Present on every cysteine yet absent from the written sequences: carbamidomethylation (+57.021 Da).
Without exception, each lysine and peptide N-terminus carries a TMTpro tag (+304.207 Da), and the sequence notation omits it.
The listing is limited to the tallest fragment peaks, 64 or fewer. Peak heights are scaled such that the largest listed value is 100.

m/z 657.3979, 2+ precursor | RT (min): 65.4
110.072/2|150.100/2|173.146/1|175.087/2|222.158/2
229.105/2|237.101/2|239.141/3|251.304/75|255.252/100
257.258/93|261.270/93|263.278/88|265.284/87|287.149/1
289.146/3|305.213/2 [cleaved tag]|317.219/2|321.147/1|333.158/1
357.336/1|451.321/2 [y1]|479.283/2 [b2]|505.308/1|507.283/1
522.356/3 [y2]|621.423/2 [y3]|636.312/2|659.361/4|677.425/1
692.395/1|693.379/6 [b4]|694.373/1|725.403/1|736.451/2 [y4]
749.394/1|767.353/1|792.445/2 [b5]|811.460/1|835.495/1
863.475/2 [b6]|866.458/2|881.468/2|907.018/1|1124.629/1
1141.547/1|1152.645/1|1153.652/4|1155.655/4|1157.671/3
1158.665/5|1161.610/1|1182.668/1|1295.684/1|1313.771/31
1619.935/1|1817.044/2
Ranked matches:
- SSVDVAK, probability 90%
PTMs: only the fixed ones
Precursor error: -2.7 ppm
Explained intensity: 4%
Cleavages seen: 5 of 6
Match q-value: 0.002
Order taken from the database: S1-S2

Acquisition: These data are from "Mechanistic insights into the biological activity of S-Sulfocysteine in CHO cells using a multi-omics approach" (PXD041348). Sample organism: Cricetulus griseus. Conditions of this sample: run type: fraction series; strain: CHO-K1 GS; material: cells; extract: tryptic peptides, high pH reversed-phase fraction; fraction: fraction 2. The peptides come from proteins digested with trypsin. Data were collected on timsTOF Pro.